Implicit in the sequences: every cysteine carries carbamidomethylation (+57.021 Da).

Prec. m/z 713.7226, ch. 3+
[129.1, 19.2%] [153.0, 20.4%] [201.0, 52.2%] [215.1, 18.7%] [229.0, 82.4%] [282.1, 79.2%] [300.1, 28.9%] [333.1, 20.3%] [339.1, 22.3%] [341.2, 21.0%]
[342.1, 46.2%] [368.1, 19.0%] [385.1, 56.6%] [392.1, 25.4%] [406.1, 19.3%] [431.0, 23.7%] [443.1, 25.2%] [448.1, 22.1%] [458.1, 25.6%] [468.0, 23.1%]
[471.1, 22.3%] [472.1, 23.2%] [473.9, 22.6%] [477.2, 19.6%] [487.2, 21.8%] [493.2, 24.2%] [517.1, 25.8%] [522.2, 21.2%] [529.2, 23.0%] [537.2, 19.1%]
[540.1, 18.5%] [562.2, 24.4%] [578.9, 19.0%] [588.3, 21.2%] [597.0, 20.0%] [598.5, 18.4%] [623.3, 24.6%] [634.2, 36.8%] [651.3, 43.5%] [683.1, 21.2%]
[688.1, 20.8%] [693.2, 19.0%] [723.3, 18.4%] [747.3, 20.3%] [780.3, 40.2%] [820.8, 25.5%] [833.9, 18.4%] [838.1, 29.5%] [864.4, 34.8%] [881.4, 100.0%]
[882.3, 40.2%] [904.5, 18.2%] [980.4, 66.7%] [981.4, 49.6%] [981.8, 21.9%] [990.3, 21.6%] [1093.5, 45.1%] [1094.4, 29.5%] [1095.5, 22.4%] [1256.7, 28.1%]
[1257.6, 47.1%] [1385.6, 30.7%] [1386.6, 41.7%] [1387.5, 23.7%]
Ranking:
* LSVLPMIEYLVTEEHPIR 99%
Mods: none
Molecular formula: C98H159N23O28S
Monoisotopic mass: 2138.1446 Da
Precursor mass error: +0.7 ppm
Residues the ladder does not order: L1-S2, L4-I7, P16-R18
Ion assignments:
[129.1, 19.2%](?) [153.0, 20.4%](?) [201.0, 52.2%](b2+) [215.1, 18.7%](?) [229.0, 82.4%](?) [282.1, 79.2%](b3-H2O+) [300.1, 28.9%](b3+) [333.1, 20.3%](?) [339.1, 22.3%](?) [341.2, 21.0%](?)
[342.1, 46.2%](?) [368.1, 19.0%](y3-NH3+) [385.1, 56.6%](y3+) [392.1, 25.4%](?) [406.1, 19.3%](?) [431.0, 23.7%](?) [443.1, 25.2%](?) [448.1, 22.1%](?) [458.1, 25.6%](?) [468.0, 23.1%](?)
[471.1, 22.3%](?) [472.1, 23.2%](?) [473.9, 22.6%](?) [477.2, 19.6%](?) [487.2, 21.8%](?) [493.2, 24.2%](?) [517.1, 25.8%](?) [522.2, 21.2%](y4+) [529.2, 23.0%](?) [537.2, 19.1%](?)
[540.1, 18.5%](?) [562.2, 24.4%](?) [578.9, 19.0%](?) [588.3, 21.2%](?) [597.0, 20.0%](?) [598.5, 18.4%](?) [623.3, 24.6%](b6-H2O+) [634.2, 36.8%](y5-NH3+) [651.3, 43.5%](y5+) [683.1, 21.2%](?)
[688.1, 20.8%](?) [693.2, 19.0%](y11++) [723.3, 18.4%](?) [747.3, 20.3%](?) [780.3, 40.2%](y6+) [820.8, 25.5%](?) [833.9, 18.4%](?) [838.1, 29.5%](?) [864.4, 34.8%](y14++ or y7-NH3+) [881.4, 100.0%](y7+)
[882.3, 40.2%](y7+ iso1) [904.5, 18.2%](?) [980.4, 66.7%](y8+) [981.4, 49.6%](y8+ iso1) [981.8, 21.9%](?) [990.3, 21.6%](?) [1093.5, 45.1%](y9+) [1094.4, 29.5%](y9+ iso1) [1095.5, 22.4%](?) [1256.7, 28.1%](y10+)
[1257.6, 47.1%](?) [1385.6, 30.7%](y11+) [1386.6, 41.7%](?) [1387.5, 23.7%](?)

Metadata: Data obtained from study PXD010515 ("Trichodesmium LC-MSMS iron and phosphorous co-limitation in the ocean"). Sample origin: Trichodesmium erythraeum IMS101. The sample: strain: IMS101. Proteolysis: trypsin. MS used: Orbitrap Fusion. The fragment scans are low resolution (about ±0.5 m/z).